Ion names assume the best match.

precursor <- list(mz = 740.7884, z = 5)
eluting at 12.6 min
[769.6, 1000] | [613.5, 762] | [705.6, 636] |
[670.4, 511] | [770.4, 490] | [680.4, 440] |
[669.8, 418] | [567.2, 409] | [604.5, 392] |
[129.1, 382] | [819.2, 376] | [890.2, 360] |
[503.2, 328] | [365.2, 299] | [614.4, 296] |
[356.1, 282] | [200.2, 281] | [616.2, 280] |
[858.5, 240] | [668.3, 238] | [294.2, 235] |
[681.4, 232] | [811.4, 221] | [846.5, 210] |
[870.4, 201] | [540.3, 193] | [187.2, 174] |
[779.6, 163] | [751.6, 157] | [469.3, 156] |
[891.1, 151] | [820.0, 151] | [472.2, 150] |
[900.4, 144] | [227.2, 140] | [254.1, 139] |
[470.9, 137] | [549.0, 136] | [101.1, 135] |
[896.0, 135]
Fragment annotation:
* 294.2 = y2
* 365.2 = y3
* 567.2 = y5
* 680.4 = y6
* 846.5 = y16++
* 890.2 = y17++
* 472.2 = b4
* 668.3 = b6
* 870.4 = b8
* 549.0 = b10++
* 613.5 = b11++
* 669.8 = b12++
* 705.6 = b13++
* 819.2 = b15++
* 896.0 = b17-H2O++
* 101.1 = a1
* 129.1 = y1-H2O or b2++
* 769.6 = b7 or b14++
* 681.4 = y6 13C
Candidates, best first:
- KQSKPVTTPEEIAQVATISANGDKEIGNIISDAM(ox)K, probability 0.99
Modified residues: oxidation on M34
Cleavages seen: 14 of 34

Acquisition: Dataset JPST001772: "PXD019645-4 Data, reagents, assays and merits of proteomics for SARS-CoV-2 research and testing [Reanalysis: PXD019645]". Spectral libraries for DIA and PRM assays of viral proteins were also generated. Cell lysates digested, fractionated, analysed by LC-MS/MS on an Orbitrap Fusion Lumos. The digestion used trypsin. Measurements were performed with Orbitrap Fusion Lumos as the instrument. Fragment m/z values are accurate only to about 0.5.